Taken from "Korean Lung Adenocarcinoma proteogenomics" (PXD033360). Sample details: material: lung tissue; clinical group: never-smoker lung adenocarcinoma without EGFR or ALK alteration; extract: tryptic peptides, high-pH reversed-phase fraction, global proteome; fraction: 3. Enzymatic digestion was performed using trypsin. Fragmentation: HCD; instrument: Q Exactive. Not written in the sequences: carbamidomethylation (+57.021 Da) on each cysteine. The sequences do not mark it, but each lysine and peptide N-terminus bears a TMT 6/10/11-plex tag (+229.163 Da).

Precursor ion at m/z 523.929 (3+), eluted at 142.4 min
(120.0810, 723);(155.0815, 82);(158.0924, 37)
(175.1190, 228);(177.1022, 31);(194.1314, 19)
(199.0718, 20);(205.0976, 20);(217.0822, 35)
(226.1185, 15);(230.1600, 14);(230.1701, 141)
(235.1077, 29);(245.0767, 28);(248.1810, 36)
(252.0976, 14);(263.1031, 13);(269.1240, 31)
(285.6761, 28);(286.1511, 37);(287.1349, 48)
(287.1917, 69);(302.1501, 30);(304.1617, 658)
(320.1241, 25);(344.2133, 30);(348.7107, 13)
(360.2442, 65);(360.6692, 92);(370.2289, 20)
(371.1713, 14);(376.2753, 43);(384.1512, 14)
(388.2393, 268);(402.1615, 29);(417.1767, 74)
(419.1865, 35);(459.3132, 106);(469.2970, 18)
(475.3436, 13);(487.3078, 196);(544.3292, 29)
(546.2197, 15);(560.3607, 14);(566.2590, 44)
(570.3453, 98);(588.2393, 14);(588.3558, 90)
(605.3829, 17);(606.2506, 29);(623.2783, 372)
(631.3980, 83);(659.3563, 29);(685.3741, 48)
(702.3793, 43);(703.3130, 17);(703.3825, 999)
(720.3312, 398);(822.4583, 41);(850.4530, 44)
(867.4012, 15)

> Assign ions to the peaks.
120.0810 F immonium | 155.0815 PG internal | 158.0924 y1-17 | 175.1190 y1 | 177.1022 GF-28 internal | 199.0718 TD-18 internal | 205.0976 GF internal | 217.0822 TD internal | 230.1701 intact tag | 235.1077 DF-28 internal | 245.0767 DE internal | 263.1031 DF internal | 286.1511 y2-18 | 287.1349 y2-17 | 287.1917 b1 | 302.1501 FPG internal | 304.1617 y2 | 320.1241 GFD internal | 360.2442 a2 | 360.6692 y6^2 | 370.2289 b2-18 | 388.2393 b2 | 402.1615 y3-17 | 417.1767 DFPG internal | 419.1865 y3 | 459.3132 a3 | 469.2970 b3-18 | 487.3078 b3 | 546.2197 PGFDE internal | 560.3607 a4 | 566.2590 y4 | 570.3453 b4-18 | 588.3558 b4 | 606.2506 y5-17 | 623.2783 y5 | 685.3741 b5-18 | 703.3825 b5 | 720.3312 y6 | 822.4583 a6 | 850.4530 b6 | 867.4012 y7

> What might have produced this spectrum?
GTVTDFPGFDER
Assignment confidence: very high
Competing matches: nothing close

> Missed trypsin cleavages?
No missed sites.